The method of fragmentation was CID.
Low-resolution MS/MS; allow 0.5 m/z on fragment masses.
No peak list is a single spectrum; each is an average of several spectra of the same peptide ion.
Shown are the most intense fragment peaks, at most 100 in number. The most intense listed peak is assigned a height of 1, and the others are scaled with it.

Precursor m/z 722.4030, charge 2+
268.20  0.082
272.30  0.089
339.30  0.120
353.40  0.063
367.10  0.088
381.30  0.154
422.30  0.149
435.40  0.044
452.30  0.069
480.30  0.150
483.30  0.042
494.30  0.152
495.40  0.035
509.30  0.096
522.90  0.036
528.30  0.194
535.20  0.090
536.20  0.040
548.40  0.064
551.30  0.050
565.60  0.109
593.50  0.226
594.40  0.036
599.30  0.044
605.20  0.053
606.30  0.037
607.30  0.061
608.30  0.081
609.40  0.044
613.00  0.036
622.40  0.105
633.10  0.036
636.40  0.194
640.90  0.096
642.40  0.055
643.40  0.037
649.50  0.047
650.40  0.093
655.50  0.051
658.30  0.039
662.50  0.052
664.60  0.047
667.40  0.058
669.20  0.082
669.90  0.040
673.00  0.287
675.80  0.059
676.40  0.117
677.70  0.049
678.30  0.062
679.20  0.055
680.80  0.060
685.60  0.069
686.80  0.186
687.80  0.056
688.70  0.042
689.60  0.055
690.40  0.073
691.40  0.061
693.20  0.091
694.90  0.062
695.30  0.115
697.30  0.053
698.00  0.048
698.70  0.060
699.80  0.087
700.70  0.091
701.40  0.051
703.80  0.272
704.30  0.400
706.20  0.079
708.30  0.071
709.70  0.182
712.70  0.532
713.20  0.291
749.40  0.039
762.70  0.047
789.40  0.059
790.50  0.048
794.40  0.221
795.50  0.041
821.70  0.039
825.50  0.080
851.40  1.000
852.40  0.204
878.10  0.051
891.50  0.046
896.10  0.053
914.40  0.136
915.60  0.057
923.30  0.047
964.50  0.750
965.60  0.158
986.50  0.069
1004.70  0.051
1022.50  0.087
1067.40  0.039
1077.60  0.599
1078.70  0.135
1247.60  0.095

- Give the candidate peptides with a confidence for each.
  VPGIIIGASTLSC[Carbamidomethyl]R
Confidence: near certain

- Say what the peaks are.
  422.30 (y3), 535.20 (y4), 636.40 (y5), 794.40 (y7), 851.40 (y8), 964.50 (y9), 1077.60 (y10), 1247.60 (y12), 673.00 (y13²⁺), 480.30 (b5), 593.50 (b6), 650.40 (b7), 1022.50 (b11), 891.50 (b10-H2O), 1004.70 (b11-H2O), 339.30 (a4), 452.30 (a5), 622.40 (a7), 536.20 (y4 iso1), 594.40 (b6 iso1), 795.50 (y7 iso1), 852.40 (y8 iso1), 965.60 (y9 iso1), 1078.70 (y10 iso1)